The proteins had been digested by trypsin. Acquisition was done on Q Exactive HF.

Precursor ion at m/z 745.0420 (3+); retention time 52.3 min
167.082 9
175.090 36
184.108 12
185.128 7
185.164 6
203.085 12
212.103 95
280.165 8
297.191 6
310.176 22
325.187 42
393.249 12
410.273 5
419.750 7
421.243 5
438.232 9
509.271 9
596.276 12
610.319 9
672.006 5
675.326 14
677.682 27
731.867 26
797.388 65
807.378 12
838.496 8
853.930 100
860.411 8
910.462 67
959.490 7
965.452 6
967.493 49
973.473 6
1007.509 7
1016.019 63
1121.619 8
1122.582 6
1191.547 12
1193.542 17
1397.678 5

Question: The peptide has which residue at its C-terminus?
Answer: Lysine, written K.

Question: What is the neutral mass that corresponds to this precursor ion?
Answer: Multiplying (m/z − 1.00728) by 3 gives a neutral mass of 2232.104 Da.

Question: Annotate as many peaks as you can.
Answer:
m/z 310.176: y2
m/z 438.232: y4
m/z 509.271: y5
m/z 610.319: y6
m/z 1193.542: y12
m/z 675.326: y13++
m/z 731.867: y14++
m/z 797.388: y15++
m/z 853.930: y16++
m/z 967.493: y18++
m/z 1016.019: y19++
m/z 677.682: y19+++
m/z 203.085: b2
m/z 1007.509: y19-NH3++
m/z 175.090: a2
m/z 184.108: int. PN-CO
m/z 212.103: int. PN
m/z 325.187: int. PNI

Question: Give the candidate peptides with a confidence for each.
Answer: AMPNILMLRPADGNETAGAYK (99%)